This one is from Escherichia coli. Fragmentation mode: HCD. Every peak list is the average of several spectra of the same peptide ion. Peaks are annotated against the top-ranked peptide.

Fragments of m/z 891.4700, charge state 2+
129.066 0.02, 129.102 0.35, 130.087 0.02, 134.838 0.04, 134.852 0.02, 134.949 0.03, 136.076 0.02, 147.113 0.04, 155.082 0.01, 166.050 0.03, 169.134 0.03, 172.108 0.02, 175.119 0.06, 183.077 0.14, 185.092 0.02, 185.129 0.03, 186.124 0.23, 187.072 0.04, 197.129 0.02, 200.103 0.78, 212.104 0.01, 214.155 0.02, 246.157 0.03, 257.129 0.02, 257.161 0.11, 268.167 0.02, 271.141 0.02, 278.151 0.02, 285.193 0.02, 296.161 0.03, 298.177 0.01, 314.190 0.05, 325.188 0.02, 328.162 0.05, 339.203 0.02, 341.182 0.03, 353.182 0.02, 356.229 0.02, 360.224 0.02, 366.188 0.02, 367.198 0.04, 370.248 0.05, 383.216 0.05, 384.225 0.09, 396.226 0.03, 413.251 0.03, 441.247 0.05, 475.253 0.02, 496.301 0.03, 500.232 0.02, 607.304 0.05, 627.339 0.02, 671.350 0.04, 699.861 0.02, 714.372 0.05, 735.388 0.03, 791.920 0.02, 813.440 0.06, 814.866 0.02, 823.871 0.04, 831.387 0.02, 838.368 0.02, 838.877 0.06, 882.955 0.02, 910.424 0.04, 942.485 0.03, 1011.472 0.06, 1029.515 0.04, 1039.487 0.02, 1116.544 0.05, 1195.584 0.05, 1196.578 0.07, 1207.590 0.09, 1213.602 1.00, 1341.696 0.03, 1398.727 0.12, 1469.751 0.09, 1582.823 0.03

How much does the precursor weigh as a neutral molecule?
Evaluating 2 × (m/z − 1.00728) gives 1780.925 Da.

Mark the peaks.
175.12 (y1) | 246.16 (y2) | 383.22 (y3) | 496.30 (y4) | 627.34 (y5) | 714.37 (y6) | 813.44 (y7) | 942.49 (y8) | 1029.52 (y9) | 1116.54 (y10) | 1213.60 (y11) | 607.30 (y11^2) | 1341.70 (y12) | 671.35 (y12^2) | 1398.73 (y13) | 699.86 (y13^2) | 1469.75 (y14) | 735.39 (y14^2) | 1582.82 (y15) | 791.92 (y15^2) | 200.10 (b2) | 384.23 (b4) | 441.25 (b5) | 366.19 (y3-NH3) | 1195.58 (y11-H2O) | 1196.58 (y11-NH3) | 183.08 (b2-NH3) | 296.16 (b3-NH3) | 367.20 (b4-NH3) | 172.11 (a2) | 285.19 (a3) | 356.23 (a4) | 413.25 (a5) | 882.96 (precursor-NH3^2) | 129.07 (internal AG) | 185.09 (internal PS) | 185.13 (internal IA) | 186.12 (internal GK) | 257.16 (internal AGK) | 370.25 (internal IAGK) | 500.23 (internal PSSEV)

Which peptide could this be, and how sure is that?
1. AQIAGKPSSEVSMIHAR (prob. 99%)

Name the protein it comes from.
Osmotically-inducible putative lipoprotein OsmE (osmE, P0ADB1), residues 49 to 65.

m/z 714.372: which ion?
m/z 714.372 is identified as y6, representing the last 6 residues (SMIHAR), charge 1+.

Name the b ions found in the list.
b2, b4 and b5.

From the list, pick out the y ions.
y1, y2, y3, y4, y5, y6, y7, y8, y9, y10, y11, y12, y13, y14 and y15.